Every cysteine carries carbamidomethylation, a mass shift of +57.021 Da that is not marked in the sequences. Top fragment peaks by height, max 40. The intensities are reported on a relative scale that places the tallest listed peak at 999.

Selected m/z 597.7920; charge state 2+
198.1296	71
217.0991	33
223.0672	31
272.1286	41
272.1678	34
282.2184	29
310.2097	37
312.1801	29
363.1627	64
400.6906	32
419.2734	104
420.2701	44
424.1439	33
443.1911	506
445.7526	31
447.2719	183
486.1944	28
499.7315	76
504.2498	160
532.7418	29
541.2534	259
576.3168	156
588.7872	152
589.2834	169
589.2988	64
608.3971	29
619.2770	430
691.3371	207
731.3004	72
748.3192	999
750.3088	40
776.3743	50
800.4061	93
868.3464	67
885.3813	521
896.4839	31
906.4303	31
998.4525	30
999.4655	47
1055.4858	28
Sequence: (+26)-LGIHEDSQNR (more likely than not, 70%); alternatively something else (less likely, 30%)
Precursor neutral mass: 1193.569 Da
Identified fragments: y4 = 504.25; y5 = 619.28; y6 = 748.32; y7 = 885.38; y7 2+ = 443.19; y8 = 998.45; y8 2+ = 499.73; y9 = 1055.49; b3 = 310.21; b4 = 447.27; b5 = 576.32; b6 = 691.34; b8 = 906.43; y6-NH3 = 731.30; y7-NH3 = 868.35; a3 = 282.22; a4 = 419.27; parent-H2O 2+ = 588.79; parent-NH3 2+ = 589.28

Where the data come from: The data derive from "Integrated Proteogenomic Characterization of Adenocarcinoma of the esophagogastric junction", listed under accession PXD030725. The sample was sourced from Homo sapiens. Sample conditions: material: esophagogastric junction tissue. The sample was digested using trypsin. Source instrument: autoflex.